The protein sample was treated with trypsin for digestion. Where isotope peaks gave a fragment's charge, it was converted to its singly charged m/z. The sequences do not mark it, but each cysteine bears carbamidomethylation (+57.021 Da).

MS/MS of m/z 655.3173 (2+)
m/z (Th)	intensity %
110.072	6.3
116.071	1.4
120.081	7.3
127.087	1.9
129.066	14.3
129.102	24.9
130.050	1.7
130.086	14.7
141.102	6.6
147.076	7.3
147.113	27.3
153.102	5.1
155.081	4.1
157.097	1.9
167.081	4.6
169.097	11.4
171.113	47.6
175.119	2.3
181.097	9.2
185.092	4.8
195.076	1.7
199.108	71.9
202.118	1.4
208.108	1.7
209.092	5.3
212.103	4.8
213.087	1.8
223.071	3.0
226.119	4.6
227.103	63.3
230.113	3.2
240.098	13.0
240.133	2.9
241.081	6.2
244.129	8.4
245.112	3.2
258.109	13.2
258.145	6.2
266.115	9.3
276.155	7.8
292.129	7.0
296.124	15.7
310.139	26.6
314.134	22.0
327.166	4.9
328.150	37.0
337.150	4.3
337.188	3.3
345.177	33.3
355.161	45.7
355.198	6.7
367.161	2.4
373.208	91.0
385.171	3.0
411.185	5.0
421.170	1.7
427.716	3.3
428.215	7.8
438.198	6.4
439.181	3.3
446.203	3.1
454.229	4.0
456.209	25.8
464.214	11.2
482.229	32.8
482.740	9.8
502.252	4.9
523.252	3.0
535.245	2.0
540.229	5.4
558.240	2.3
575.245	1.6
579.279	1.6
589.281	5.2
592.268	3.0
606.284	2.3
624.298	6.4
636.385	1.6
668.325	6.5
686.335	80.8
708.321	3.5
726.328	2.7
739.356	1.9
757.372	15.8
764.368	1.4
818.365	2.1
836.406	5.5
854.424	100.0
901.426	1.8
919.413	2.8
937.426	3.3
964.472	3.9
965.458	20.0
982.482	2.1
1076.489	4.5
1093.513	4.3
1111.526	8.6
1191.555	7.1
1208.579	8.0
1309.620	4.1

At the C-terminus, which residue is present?
Lysine, i.e. K.

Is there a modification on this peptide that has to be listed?
Nope.

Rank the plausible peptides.
TPEQPAPSEPEK - high, 99%

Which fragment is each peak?
y_1 +K = 147.113 | y_2 +E = 276.155 | y_3 +P = 373.208 | y_4 +E = 502.252 | y_5 +S = 589.281 | y_6 +P = 686.335 | y_7 +A = 757.372 | y_8 +P = 854.424 | y_8++ = 427.716 | y_9 +Q = 982.482 | y_10 +E = 1111.526 | y_11 +P = 1208.579 | b_2 +TP = 199.108 | b_3 +E = 328.150 | b_4 +Q = 456.209 | b_6 +PA = 624.298 | b_9 +PSE = 937.426 | y_1-H2O = 129.102 | y_1-NH3 = 130.086 | y_2-H2O = 258.145 | y_3-H2O = 355.198 | y_6-H2O = 668.325 | y_7-H2O = 739.356 | y_9-H2O = 964.472 | y_9-NH3 = 965.458 | y_9-H2O++ = 482.740 | y_10-H2O = 1093.513 | y_11-NH3 = 1191.555 | b_2-H2O = 181.097 | b_3-H2O = 310.139 | b_4-H2O = 438.198 | b_4-NH3 = 439.181 | b_5-H2O = 535.245 | b_6-H2O = 606.284 | b_9-H2O = 919.413 | a_2 = 171.113 | a_4 = 428.215 | precursor = 1309.620 | int PA-CO = 141.102 | int PS-CO = 157.097 | int PS-H2O = 167.081 | int PA = 169.097 | int PS = 185.092 | int PE-H2O = 209.092 | int QP = 226.119 | int PE = 227.103 | int EQ-CO = 230.113 | int EQ-H2O = 240.098 | int EQ = 258.109 | int PSE-H2O = 296.124 | int PSE = 314.134 | int PEQ-H2O = 337.150 | int PEQ = 355.161 | int APSE = 385.171 | int PSEP = 411.185 | int PEQPA = 523.252 | int PSEPE = 540.229 | int PAPSEP = 579.279

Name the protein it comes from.
Titin-like isoform X1 (LOC118279223, A0A9R0DVU9, Spodoptera frugiperda), residues 610 to 621.